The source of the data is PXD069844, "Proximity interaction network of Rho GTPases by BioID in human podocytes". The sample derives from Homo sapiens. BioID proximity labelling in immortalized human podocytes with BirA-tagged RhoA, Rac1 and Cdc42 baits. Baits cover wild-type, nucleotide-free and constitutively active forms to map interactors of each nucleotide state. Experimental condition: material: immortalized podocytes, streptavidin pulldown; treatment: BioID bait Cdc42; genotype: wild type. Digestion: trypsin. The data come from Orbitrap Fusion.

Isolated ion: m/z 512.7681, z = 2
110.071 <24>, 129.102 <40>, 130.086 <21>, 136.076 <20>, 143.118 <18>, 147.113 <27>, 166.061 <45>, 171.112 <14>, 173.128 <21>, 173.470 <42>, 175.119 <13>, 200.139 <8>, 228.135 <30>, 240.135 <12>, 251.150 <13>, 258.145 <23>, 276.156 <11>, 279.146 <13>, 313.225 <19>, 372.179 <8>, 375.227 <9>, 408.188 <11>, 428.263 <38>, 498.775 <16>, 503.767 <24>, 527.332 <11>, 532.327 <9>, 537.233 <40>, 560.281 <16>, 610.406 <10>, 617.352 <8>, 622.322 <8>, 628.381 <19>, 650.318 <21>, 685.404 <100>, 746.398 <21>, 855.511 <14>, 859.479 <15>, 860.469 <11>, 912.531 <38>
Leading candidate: [+27.9949]-HLEEIVEK [high]
Calculated mass: 1023.5237 Da
Measured neutral mass: 1023.522 Da
Order not fixed by the main ion series: none
Matched peaks: 166.06 b1, 129.10 y1-H2O, 537.23 b4, 147.11 y1, 110.07 immonium H, 503.77 precursor-H2O++, 258.15 y2-H2O, 746.40 y6, 130.09 y1-NH3, 650.32 b5, 859.48 y7, 279.15 b2, 251.15 a2, 408.19 b3, 276.16 y2, 375.23 y3, 372.18 int(LEE), 622.32 a5, 617.35 y5